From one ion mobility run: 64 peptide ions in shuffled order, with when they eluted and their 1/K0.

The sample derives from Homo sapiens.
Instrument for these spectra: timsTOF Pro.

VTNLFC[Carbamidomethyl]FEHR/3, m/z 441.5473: 50.8 min, 1/K0 0.761
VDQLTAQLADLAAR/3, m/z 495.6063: 71.1 min, 1/K0 0.813
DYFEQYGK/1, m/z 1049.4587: 40.6 min, 1/K0 1.159
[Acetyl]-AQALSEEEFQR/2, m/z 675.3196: 57.0 min, 1/K0 0.991
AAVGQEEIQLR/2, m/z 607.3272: 40.8 min, 1/K0 0.937
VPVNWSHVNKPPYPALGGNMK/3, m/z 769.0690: 53.6 min, 1/K0 0.970
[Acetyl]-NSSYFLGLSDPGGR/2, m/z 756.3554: 52.1 min, 1/K0 0.999
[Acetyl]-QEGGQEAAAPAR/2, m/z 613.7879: 18.0 min, 1/K0 0.890
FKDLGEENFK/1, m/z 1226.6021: 35.5 min, 1/K0 1.279
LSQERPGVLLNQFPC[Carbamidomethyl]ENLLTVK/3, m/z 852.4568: 78.6 min, 1/K0 0.976
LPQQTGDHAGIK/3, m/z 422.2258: 20.3 min, 1/K0 0.759
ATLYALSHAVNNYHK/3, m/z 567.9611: 40.6 min, 1/K0 0.869
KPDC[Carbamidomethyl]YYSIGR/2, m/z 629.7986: 28.7 min, 1/K0 0.941
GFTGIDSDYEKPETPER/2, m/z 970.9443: 43.4 min, 1/K0 1.172
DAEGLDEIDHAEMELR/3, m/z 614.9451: 64.4 min, 1/K0 0.830
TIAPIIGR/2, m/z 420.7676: 43.8 min, 1/K0 0.786
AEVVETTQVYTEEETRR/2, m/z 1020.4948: 39.6 min, 1/K0 1.222
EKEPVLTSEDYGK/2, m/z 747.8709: 30.7 min, 1/K0 1.004
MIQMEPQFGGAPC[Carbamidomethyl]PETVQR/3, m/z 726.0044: 61.3 min, 1/K0 0.902
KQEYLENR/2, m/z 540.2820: 10.5 min, 1/K0 0.846
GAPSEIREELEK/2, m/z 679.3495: 34.5 min, 1/K0 0.983
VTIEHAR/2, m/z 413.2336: 4.6 min, 1/K0 0.808
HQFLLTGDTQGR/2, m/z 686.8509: 35.5 min, 1/K0 0.987
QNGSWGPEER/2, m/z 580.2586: 24.5 min, 1/K0 0.878
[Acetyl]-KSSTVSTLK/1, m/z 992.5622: 62.8 min, 1/K0 1.309
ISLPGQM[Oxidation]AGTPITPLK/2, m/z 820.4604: 62.8 min, 1/K0 1.074
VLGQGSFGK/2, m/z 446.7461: 29.9 min, 1/K0 0.791
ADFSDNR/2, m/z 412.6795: 10.8 min, 1/K0 0.762
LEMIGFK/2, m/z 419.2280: 53.7 min, 1/K0 0.759
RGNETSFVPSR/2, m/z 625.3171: 24.8 min, 1/K0 0.929
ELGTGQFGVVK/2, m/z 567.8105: 46.8 min, 1/K0 0.901
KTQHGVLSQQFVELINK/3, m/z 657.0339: 55.7 min, 1/K0 0.882
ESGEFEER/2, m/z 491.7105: 17.5 min, 1/K0 0.836
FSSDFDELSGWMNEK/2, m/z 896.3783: 80.1 min, 1/K0 1.094
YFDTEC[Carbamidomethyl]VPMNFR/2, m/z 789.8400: 65.2 min, 1/K0 1.019
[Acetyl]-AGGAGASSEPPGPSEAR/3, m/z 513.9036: 22.1 min, 1/K0 0.853
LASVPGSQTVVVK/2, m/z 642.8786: 43.3 min, 1/K0 0.955
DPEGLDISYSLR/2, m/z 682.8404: 64.4 min, 1/K0 0.975
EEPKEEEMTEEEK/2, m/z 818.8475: 22.0 min, 1/K0 1.063
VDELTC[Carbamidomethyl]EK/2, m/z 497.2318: 21.3 min, 1/K0 0.840
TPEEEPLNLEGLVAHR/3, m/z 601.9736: 65.3 min, 1/K0 0.933
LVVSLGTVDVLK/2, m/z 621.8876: 76.3 min, 1/K0 0.954
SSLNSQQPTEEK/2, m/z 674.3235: 18.2 min, 1/K0 0.940
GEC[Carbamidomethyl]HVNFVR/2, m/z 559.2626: 24.2 min, 1/K0 0.887
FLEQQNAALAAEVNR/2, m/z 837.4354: 52.7 min, 1/K0 1.098
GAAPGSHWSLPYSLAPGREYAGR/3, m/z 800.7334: 52.4 min, 1/K0 1.010
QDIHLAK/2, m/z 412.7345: 15.8 min, 1/K0 0.797
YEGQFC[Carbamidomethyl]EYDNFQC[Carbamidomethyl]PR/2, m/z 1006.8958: 53.2 min, 1/K0 1.140
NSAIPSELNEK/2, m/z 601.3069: 35.0 min, 1/K0 0.903
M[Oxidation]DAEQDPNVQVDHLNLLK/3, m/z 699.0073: 57.6 min, 1/K0 0.898
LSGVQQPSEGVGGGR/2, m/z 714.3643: 30.5 min, 1/K0 0.958
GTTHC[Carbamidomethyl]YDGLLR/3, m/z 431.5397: 32.9 min, 1/K0 0.764
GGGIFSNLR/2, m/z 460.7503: 47.5 min, 1/K0 0.833
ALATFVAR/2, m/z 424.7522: 39.7 min, 1/K0 0.800
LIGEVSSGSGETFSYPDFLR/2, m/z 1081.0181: 83.4 min, 1/K0 1.205
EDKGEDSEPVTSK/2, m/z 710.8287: 11.3 min, 1/K0 0.970
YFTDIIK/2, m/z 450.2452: 54.2 min, 1/K0 0.812
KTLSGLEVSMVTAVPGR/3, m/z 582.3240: 60.1 min, 1/K0 0.918
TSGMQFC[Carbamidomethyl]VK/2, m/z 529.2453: 37.0 min, 1/K0 0.851
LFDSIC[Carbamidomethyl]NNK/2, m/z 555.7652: 39.8 min, 1/K0 0.884
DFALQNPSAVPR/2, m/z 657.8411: 52.6 min, 1/K0 0.942
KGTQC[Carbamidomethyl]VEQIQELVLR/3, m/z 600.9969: 59.9 min, 1/K0 0.834
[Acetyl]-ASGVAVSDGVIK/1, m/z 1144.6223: 54.4 min, 1/K0 1.028
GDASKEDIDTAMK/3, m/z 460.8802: 25.3 min, 1/K0 0.774